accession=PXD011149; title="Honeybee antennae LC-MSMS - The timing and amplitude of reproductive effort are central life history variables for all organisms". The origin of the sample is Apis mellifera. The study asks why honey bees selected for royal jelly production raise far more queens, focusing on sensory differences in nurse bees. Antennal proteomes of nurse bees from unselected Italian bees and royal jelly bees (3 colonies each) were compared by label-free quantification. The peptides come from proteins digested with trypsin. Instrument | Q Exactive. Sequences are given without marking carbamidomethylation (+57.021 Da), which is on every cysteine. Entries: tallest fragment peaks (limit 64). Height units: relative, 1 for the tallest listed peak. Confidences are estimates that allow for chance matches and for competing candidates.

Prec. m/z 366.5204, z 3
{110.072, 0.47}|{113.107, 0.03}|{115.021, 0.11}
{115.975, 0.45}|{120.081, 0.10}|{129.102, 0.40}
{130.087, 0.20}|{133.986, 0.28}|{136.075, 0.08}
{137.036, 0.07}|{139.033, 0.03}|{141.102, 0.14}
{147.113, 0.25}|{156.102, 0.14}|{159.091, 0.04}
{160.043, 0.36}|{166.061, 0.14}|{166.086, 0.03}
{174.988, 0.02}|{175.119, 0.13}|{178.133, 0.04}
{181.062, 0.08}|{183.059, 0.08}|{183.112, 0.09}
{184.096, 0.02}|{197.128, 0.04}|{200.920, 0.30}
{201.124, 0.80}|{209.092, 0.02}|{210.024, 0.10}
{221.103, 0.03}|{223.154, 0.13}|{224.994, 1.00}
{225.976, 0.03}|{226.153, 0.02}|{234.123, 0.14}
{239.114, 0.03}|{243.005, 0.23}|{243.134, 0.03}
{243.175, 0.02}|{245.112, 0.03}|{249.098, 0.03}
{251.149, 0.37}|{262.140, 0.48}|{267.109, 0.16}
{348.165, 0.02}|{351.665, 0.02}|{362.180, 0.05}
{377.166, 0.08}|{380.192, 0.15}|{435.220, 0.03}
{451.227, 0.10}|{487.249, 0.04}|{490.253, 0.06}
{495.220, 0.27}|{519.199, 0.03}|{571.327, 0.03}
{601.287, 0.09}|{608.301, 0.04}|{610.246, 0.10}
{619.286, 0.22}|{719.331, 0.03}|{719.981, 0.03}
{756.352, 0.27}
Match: DILHELDDK, probability 99%
Calculated mass: 1096.5401 Da
Precursor error: -0.6 ppm
Bond coverage: 7 of 8
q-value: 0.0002
From protein: Troponin C type IIIa (TpnCIIIa, A0A7M6W611)
Species: Apis mellifera
Observed mass: 1096.539 Da
Marked peaks: y(1) +K = 147.113 | y(2) +D = 262.140 | y(3) +D = 377.166 | y(4) +L = 490.253 | y(5) +E = 619.286 | y(6) +H = 756.352 | y(7)++ +L = 435.220 | b(5) = 608.301 | y(1)-H2O = 129.102 | y(1)-NH3 = 130.087 | y(2)-NH3 = 245.112 | y(5)-H2O = 601.287 | a(2) = 201.124 | int LHE-H2O = 362.180 | int LHE = 380.192 | int HELD = 495.220 | imm H = 110.072